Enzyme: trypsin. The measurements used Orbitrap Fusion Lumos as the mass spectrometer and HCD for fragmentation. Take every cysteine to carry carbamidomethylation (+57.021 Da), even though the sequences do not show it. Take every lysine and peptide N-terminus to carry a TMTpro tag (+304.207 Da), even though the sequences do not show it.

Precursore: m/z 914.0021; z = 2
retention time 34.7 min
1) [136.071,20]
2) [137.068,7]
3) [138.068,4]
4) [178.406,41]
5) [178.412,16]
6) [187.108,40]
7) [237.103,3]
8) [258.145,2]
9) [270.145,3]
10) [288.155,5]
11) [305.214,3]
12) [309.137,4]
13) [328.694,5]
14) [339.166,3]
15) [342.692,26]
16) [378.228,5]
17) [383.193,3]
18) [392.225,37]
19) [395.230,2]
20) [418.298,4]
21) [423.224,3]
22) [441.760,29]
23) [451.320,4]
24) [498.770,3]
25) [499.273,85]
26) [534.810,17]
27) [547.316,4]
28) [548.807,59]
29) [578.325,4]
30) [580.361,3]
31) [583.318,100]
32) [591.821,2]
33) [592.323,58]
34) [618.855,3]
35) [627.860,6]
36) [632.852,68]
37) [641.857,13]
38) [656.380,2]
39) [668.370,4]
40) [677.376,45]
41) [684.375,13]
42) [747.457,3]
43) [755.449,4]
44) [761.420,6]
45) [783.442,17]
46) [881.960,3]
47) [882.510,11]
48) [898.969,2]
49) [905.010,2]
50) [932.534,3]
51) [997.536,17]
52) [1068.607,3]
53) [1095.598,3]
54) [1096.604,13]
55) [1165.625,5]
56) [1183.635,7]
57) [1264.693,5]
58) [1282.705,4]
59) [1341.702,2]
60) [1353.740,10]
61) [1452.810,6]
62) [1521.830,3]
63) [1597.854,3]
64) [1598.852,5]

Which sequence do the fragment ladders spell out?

Converting the precursor at m/z 914.0021 (2+) to neutral mass gives 1825.990 Da.

Stepping through the b ions from the N-terminus, beginning from a proton (1.007):
b2 547.316: +546.309 = a mass that would fit N + Q, after taking off the terminal +304.21
b3 684.375: +137.059 = H
b4 783.442: +99.067 = V
b5 882.510: +99.068 = V
b6 997.536: +115.026 = D
b7 1096.604: +99.068 = V
b8 1183.635: +87.031 = S
b9 1282.705: +99.070 = V
b10 1353.740: +71.035 = A
b11 1452.810: +99.070 = V
From the last b ion to the whole peptide (MH+, less water): 356.18 = a gap, not read here

Result: [546.309]HVVDVSVAV[356.18], incomplete where a mass is shown.

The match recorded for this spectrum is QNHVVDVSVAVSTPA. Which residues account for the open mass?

- [+304.2071]-QN: calculated 546.309, observed 546.309
- STPA: calculated 356.170, observed 356.18
Total: 1825.986 Da calculated, 1825.990 Da from the precursor.

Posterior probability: 0.99
Labelled peaks: 187.108 (y2); 258.145 (internal SVA); 270.145 (y3-18); 288.155 (y3); 305.214 (intact tag); 547.316 (b2); 548.807 (b7^2); 583.318 (b8-18^2); 592.323 (b8^2); 632.852 (b9-18^2); 641.857 (b9^2); 656.380 (a3); 668.370 (b10-18^2); 677.376 (b10^2); 684.375 (b3); 755.449 (a4); 761.420 (b12-18^2); 783.442 (b4); 882.510 (b5); 997.536 (b6); 1068.607 (a7); 1096.604 (b7); 1165.625 (b8-18); 1183.635 (b8); 1264.693 (b9-18); 1282.705 (b9); 1353.740 (b10); 1452.810 (b11); 1521.830 (b12-18)